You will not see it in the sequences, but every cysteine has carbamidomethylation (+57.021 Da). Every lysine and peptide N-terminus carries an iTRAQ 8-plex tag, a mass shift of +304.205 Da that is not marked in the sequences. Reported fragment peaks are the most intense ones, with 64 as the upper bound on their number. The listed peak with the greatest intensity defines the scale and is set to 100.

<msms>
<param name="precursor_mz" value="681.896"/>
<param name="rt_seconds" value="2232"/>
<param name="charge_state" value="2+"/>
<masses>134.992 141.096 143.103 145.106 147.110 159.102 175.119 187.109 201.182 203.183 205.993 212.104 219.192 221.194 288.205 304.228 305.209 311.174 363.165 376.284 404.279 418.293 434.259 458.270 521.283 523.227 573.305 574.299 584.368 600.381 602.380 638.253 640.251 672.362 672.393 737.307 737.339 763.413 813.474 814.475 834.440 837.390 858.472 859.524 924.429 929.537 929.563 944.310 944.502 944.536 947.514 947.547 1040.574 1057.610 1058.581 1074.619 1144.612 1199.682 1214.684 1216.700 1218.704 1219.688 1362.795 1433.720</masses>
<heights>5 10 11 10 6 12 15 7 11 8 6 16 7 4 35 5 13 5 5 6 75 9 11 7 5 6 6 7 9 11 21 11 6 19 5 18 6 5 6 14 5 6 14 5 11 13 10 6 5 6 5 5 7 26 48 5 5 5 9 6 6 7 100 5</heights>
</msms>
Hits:
- ESLEALLQR, 90%
Modified residues: only the fixed ones; Theoretical neutral mass: 1361.7821 Da; Bonds covered: 6 of 8; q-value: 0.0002; Protein's organism: Mus musculus; Measured neutral mass: 1361.777 Da
Marked peaks:
m/z 175.119: y1
m/z 305.209: tag ion
m/z 434.259: b1
m/z 521.283: b2
m/z 600.381: y5
m/z 763.413: b4
m/z 834.440: b5
m/z 929.537: y8
m/z 947.547: b6
m/z 1362.795: parent

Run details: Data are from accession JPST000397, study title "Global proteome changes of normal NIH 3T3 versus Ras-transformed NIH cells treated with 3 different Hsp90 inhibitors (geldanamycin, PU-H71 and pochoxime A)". Species: Mus musculus. Sample conditions: material: cultured fibroblast cells; time: 24 h treatment; medium: DMEM with 10% fetal bovine serum; mixed in run: normal NIH-3T3 and Ras-transformed NIH-3T3 cells treated with vehicle (DMSO), geldanamycin, PU-H71 or pochoxime A. Protein digestion was performed with trypsin. Mass spectrometer: TripleTOF 5600.